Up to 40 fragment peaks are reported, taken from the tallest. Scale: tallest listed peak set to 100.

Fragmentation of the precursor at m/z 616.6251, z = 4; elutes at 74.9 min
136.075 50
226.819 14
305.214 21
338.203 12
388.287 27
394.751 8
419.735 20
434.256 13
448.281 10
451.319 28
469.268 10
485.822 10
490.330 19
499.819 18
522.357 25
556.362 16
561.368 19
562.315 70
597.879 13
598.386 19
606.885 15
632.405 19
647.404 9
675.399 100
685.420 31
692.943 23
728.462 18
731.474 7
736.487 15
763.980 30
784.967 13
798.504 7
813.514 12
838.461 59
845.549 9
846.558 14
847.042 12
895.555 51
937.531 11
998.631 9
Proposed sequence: [TMTpro]-EQIYVAAGK[TMTpro]PLSFK[TMTpro], 99%
PTMs: a TMTpro tag on the N-terminus, a TMTpro tag on K9 and a TMTpro tag on K14
Elemental formula: C97[13C]21H190N20[15N]6O29
Precursor error: -0.2 ppm
Explained intensity: 71%
Organism: Bdellovibrio bacteriovorus
Order not shown by the fragments: G8-K9
Annotated peaks: 451.32 = y1; 598.39 = y2; 685.42 = y3; 798.50 = y4; 895.56 = y5; 448.28 = y5^2+; 692.94 = y7^2+; 728.46 = y8^2+; 763.98 = y9^2+; 813.51 = y10^2+; 434.26 = b1; 562.32 = b2; 675.40 = b3; 838.46 = b4; 937.53 = b5; 784.97 = b9^2+; 647.40 = a3; 490.33 = internal-GK[TMTpro]; 561.37 = internal-AGK[TMTpro]; 632.41 = internal-AAGK[TMTpro]; 136.08 = imm(Y); 305.21 = intact tag

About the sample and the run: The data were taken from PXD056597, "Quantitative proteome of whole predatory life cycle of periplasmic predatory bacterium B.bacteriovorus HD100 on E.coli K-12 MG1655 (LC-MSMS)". The biological material was derived from Bdellovibrio bacteriovorus HD100. Experimental condition: strain: HD100 and K-12 MG1655; material: cell pellet; genotype: wild type; medium: Ca/HEPES buffer. Digestion protease: trypsin. Instrument | Orbitrap Fusion Lumos.